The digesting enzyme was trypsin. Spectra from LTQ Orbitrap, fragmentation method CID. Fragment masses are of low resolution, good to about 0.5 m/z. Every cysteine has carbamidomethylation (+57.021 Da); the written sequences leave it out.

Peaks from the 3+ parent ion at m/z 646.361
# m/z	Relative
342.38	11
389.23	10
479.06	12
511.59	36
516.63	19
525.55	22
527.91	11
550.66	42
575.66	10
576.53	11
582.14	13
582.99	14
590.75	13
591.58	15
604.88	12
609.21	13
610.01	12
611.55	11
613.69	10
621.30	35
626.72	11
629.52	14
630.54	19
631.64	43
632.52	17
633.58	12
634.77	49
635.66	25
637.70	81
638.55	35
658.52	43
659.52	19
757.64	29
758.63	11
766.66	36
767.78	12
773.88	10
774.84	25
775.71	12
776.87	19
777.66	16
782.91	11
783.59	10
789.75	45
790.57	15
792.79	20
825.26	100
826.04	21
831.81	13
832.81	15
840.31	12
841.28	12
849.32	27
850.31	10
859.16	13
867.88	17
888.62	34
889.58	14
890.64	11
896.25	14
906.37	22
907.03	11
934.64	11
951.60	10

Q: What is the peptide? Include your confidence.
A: QKQPGVGPASVMVGNLVAGK
How sure: confident
Other candidates: none

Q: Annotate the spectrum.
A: b11 2+ = 525.55, b13-H2O 2+ = 631.64, y7 = 658.52, y7 M+1 = 659.52, y8 = 757.64, y8 M+1 = 758.63, y18 2+ = 841.28, b18 2+ = 867.88, y9 = 888.62, y9 M+1 = 889.58, b19 2+ or y19-H2O 2+ = 896.25

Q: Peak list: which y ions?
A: y7, y8, y9 and y18.

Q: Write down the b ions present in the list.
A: b11 and b18.

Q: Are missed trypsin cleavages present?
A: Cleavage was missed after K2, for a total of 1.

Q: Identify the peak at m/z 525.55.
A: The ion observed at m/z 525.55 is b11 2+. It represents the first 11 residues (QKQPGVGPASV), charge 2+.